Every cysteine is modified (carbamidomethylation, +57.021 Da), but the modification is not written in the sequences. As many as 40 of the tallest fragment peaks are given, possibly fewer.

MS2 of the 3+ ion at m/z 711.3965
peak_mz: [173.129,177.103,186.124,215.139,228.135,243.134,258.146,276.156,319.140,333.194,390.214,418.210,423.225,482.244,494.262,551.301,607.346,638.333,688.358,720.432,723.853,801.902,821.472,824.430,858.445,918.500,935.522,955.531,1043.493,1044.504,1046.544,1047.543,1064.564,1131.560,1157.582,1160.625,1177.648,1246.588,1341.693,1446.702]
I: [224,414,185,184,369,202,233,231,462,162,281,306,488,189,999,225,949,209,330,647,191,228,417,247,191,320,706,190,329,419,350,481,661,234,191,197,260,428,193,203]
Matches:
#1 GVGPMTIVSLLENTLIAFEK (good, 90%)
Modified residues: none | Elemental formula: C97H162N22O29S | Monoisotopic mass: 2131.1599 Da | Precursor mass error: +3.7 ppm | Explained intensity: 59% | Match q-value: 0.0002 | Species: Helicobacter pylori | Precursor neutral mass: 2131.168 Da
Labelled peaks: y2 276.156, y3 423.225, y4 494.262, y5 607.346, y6 720.432, y7 821.472, y8 935.522, y9 1064.564, y10 1177.648, b10 955.531, y2-H2O 258.146, y8-NH3 918.500, y9-H2O 1046.544, y9-NH3 1047.543, y10-NH3 1160.625, b7-H2O 638.333, b9-H2O 824.430, a3 186.124, int TI 215.139, int LE 243.134
Probably co-isolated: GFNVIGVSIDSEQVHFAWK (3+, m/z 711.70): b3 319.140, y2 333.194, b4 418.210, y4 551.301, y5 688.358, y9 1131.560, y10 1246.588, y12 1446.702

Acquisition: Sample details: organism: Helicobacter pylori. The sample was digested using trypsin.